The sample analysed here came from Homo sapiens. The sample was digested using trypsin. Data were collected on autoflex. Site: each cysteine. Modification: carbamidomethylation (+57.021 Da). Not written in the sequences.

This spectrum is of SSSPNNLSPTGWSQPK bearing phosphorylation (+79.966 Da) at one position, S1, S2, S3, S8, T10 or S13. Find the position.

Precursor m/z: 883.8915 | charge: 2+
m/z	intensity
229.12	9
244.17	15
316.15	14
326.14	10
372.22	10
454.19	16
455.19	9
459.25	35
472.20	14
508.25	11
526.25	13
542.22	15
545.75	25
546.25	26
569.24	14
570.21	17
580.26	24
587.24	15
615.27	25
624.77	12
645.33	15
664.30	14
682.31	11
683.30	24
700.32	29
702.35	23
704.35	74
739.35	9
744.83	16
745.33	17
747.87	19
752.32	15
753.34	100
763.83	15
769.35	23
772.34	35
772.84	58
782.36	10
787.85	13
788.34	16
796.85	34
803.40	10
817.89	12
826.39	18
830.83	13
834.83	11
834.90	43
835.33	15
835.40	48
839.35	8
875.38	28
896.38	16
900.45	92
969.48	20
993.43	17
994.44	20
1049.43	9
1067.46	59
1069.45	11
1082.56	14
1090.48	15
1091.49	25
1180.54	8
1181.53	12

The peptide is SSSPNNLS[Phospho]PTGWSQPK; the site is S8. Localization to S8 is in line with y7 at 803.40 and y8 at 900.45; localization to T10 is not. ion(s): b7 at 700.32, y13(2+) at 753.34 and y9 at 1067.46 | fits: S8 | does not fit: S3. The evidence from y4 at 459.25, y6 at 702.35 and y8 at 900.45 fits S8 and not S13.

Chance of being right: 99%
What each peak is: 244.17 -> y2 | 326.14 -> PNN internal | 372.22 -> y3 | 455.19 -> b5-H2O | 459.25 -> y4 | 570.21 -> b6-NH3 | 587.24 -> b6 | 645.33 -> y5 | 682.31 -> b7-H2O | 683.30 -> b7-NH3 | 700.32 -> b7 | 702.35 -> y6 | 704.35 -> y13-H3PO4(2+) | 744.83 -> y13-NH3(2+) | 745.33 -> y13-NH3(2+) iso1 | 747.87 -> y14-H3PO4(2+) | 753.34 -> y13(2+) | 769.35 -> b8-H3PO4 | 787.85 -> y14-H2O(2+) | 788.34 -> y14-NH3(2+) | 796.85 -> y14(2+) | 803.40 -> y7 | 834.90 -> p-H3PO4(2+) | 835.40 -> p-H3PO4(2+) iso1 | 875.38 -> p-NH3(2+) | 900.45 -> y8 | 969.48 -> y9-H3PO4 | 1049.43 -> y9-H2O | 1067.46 -> y9 | 1082.56 -> y10-H3PO4 | 1180.54 -> y10